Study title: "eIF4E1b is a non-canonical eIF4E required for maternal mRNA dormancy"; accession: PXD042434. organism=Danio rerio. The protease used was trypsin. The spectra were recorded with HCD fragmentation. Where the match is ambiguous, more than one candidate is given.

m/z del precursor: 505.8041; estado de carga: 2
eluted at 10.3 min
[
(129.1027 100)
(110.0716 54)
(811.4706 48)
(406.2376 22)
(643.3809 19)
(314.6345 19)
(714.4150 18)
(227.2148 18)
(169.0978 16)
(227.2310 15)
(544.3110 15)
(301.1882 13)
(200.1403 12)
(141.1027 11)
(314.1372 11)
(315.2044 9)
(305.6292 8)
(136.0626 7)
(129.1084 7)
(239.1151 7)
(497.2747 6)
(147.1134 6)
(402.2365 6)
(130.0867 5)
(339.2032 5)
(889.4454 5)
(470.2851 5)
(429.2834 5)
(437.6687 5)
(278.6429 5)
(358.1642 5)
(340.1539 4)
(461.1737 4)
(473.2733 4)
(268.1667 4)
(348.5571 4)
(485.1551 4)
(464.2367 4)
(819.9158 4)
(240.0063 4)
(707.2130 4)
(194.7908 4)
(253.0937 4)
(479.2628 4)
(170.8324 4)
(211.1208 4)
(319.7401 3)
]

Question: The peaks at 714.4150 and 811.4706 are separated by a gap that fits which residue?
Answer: Measured gap 97.0556 versus residue mass 97.0528: a match to proline (P).

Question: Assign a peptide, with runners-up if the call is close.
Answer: AKPAVAASPAK - confident

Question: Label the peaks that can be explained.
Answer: y1 +K (147.1134); y3 +PA (315.2044); y4 +S (402.2365); y5 +A (473.2733); y6 +A (544.3110); y7 +V (643.3809); y8 +A (714.4150); y9 +P (811.4706); y9(2+) (406.2376); y10(2+) +K (470.2851); b2 +AK (200.1403); y1-H2O (129.1027); y1-NH3 (130.0867); int. PAV (268.1667); int. PAVA (339.2032); int. PAVAAS (497.2747)

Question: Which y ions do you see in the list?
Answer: y1, y3, y4, y5, y6, y7, y8, y9 and y10.

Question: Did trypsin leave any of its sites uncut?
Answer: None were missed.

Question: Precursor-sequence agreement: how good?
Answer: Error +1.6 ppm vs. calculated m/z 505.8033.